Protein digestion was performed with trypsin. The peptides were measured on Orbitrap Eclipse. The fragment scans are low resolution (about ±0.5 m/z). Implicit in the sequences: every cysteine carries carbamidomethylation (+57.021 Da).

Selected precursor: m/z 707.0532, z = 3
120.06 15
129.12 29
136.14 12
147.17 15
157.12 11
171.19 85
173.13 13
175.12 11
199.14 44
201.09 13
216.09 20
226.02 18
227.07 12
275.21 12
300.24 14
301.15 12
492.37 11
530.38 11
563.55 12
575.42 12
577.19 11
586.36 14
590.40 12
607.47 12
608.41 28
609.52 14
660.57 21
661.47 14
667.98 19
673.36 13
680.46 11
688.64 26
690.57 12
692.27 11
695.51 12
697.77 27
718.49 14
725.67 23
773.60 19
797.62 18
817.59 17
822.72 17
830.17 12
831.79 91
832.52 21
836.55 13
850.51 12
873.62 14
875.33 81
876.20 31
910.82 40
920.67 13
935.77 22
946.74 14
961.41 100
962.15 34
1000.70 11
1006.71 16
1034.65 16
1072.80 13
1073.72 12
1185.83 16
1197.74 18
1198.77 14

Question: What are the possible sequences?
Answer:
  VVTASPDTYLHVIDYGLKK (very strong)

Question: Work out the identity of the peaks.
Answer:
- y(17)++, 961.41
- y(14)++, 831.79
- a(2), 171.19
- y(15)++, 875.33
- b(2), 199.14
- y(16)++, 910.82
- y(1)-H2O, 129.12
- y(5), 608.41
- y(12)++, 725.67
- y(8), 935.77
- y(10), 1185.83
- y(1), 147.17
- b(3), 300.24
- y(5) isotope, 609.52
- y(9), 1072.80
- y(7), 836.55
- y(2), 275.21
- y(5)-H2O, 590.40
- y(16)+++, 607.47
- imm(Y), 136.14